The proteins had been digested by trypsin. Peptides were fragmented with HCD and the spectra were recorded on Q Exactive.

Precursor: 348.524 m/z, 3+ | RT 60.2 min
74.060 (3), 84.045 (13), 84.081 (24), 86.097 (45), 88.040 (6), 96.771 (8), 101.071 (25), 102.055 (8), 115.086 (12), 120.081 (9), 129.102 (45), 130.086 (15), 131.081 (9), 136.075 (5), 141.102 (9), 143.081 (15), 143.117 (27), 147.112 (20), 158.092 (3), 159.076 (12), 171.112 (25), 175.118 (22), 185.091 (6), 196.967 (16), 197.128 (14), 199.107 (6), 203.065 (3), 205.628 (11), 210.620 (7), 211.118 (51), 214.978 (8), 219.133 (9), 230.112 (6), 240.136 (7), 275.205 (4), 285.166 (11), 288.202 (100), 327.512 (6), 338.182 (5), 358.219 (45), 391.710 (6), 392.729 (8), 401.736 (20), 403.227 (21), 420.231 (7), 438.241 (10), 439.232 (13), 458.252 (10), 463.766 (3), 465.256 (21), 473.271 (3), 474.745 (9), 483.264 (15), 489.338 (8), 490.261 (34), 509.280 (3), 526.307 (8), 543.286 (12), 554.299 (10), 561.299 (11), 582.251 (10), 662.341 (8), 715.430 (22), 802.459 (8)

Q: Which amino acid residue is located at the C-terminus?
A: Arginine (R)

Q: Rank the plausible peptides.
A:
#1 [+57.0215]-ARPTASDLR (fairly confident, 85%)
#2 something else (doubtful, 15%)

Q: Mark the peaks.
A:
* 175.118 = y1
* 288.202 = y2
* 403.227 = y3
* 490.261 = y4
* 561.299 = y5
* 662.341 = y6
* 458.252 = y8^2
* 285.166 = b2
* 483.264 = b4
* 554.299 = b5
* 158.092 = y1-17
* 543.286 = y5-18
* 465.256 = b4-18
* 101.071 = a1
* 526.307 = a5
* 74.060 = imm T
* 86.097 = imm L/I
* 88.040 = imm D

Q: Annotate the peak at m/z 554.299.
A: The ion observed at m/z 554.299 is b5. It represents the first 5 residues (ARPTA), charge 1+.

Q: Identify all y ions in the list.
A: y1, y2, y3, y4, y5, y6 and y8.

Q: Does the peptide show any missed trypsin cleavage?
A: No, none.